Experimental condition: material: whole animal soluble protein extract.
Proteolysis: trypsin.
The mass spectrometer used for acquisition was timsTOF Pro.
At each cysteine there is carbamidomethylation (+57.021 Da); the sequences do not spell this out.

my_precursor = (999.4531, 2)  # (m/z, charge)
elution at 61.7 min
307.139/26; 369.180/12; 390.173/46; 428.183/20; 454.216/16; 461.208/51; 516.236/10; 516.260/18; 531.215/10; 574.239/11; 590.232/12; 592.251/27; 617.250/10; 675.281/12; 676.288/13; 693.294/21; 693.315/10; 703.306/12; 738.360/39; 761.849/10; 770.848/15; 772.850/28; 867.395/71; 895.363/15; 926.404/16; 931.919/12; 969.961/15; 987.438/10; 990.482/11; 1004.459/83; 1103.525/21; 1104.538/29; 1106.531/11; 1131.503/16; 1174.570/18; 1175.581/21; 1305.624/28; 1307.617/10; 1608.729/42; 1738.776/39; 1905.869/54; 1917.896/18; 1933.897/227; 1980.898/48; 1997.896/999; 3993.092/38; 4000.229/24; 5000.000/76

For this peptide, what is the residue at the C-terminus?
That is lysine (K).

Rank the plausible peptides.
M[Oxidation]LEAMTMAVHEGNIFCK
Assignment confidence: 99%

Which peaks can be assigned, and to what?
{"307.139": "y2", "390.173": "b3", "454.216": "y3", "461.208": "b4", "574.239": "b5-H2O", "592.251": "b5", "675.281": "b6-H2O", "693.294": "b6", "738.360": "y6", "772.850": "b14++", "867.395": "y7", "895.363": "b8", "926.404": "b16++", "987.438": "y8-NH3", "1004.459": "y8", "1103.525": "y9", "1131.503": "b10", "1174.570": "y10", "1175.581": "y10 isotope", "1305.624": "y11", "1608.729": "y14", "1997.896": "parent"}

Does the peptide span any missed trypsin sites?
None present.

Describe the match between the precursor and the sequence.
Theory gives m/z 999.4512; the error is then +1.9 ppm.

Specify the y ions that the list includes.
y2, y3, y6, y7, y8, y9, y10, y11 and y14.